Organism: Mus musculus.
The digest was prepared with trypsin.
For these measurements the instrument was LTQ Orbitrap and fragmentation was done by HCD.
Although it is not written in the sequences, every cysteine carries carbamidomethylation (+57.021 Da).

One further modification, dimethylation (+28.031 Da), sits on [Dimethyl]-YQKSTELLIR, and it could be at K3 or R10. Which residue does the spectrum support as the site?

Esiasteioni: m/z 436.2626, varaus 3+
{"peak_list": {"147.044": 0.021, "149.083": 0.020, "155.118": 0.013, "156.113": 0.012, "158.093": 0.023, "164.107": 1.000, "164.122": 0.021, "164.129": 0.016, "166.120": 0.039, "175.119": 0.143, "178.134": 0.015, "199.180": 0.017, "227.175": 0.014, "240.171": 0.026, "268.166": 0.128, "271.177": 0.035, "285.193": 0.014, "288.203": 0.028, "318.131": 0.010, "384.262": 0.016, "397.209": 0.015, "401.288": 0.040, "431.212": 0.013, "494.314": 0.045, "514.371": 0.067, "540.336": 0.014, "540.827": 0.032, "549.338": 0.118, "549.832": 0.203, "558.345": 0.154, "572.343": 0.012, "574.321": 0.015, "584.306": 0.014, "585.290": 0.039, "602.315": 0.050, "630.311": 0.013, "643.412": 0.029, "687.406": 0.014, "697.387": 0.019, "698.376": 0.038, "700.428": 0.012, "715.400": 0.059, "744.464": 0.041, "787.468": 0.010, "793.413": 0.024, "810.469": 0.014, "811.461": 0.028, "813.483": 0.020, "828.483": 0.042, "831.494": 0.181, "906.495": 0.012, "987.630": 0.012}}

K3 fits y1 at 175.119, y4 at 514.371 and y7 at 831.494; the alternative, R10, fails to. Position of the modification: K3. Written out: [Dimethyl]-YQK[Dimethyl]STELLIR.

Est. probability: 90%
Marked peaks: y1 (175.119) | y2 (288.203) | y3 (401.288) | y4 (514.371) | y5 (643.412) | y6 (744.464) | y7 (831.494) | y8 (987.630) | y8++ (494.314) | y9++ (558.345) | b6 (793.413) | b6++ (397.209) | b7 (906.495) | y1-NH3 (158.093) | y2-NH3 (271.177) | y3-NH3 (384.262) | y7-H2O (813.483) | y9-H2O++ (549.338) | y9-NH3++ (549.832) | a1 (164.107) | int(LL-CO) (199.180) | int(LL) (227.175) | int(QK[Dimethyl]) (285.193) | int(STE) (318.131) | int(STEL) (431.212)